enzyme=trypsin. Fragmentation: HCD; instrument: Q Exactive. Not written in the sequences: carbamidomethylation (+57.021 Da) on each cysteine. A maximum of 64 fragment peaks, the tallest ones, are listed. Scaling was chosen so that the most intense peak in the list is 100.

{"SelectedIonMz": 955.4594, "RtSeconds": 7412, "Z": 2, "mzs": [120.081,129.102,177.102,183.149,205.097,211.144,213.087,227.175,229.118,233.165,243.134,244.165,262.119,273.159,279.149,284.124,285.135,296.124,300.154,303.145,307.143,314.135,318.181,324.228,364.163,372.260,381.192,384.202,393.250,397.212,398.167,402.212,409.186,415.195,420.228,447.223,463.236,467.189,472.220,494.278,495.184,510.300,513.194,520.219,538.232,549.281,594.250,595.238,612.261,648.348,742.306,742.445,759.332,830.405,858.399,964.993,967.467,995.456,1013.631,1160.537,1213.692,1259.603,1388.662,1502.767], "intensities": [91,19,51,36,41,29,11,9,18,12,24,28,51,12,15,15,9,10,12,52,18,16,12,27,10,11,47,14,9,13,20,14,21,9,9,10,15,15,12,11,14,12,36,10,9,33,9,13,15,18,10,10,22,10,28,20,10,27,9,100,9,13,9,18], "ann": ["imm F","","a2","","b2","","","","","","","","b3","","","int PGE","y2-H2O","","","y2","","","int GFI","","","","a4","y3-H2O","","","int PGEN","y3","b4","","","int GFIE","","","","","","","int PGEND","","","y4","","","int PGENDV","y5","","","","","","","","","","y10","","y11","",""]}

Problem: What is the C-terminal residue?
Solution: Phenylalanine, i.e. F.

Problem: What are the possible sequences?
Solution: GFGFIEVPGENDVFVHF, 98%

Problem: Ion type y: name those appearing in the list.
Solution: y2, y3, y4, y5, y10 and y11.

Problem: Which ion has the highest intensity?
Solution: The ion y10 gives the peak at m/z 1160.537; it corresponds to the last 10 residues (PGENDVFVHF), charge 1+.

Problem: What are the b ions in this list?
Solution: b2, b3 and b4.

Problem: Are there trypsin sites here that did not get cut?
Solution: None present.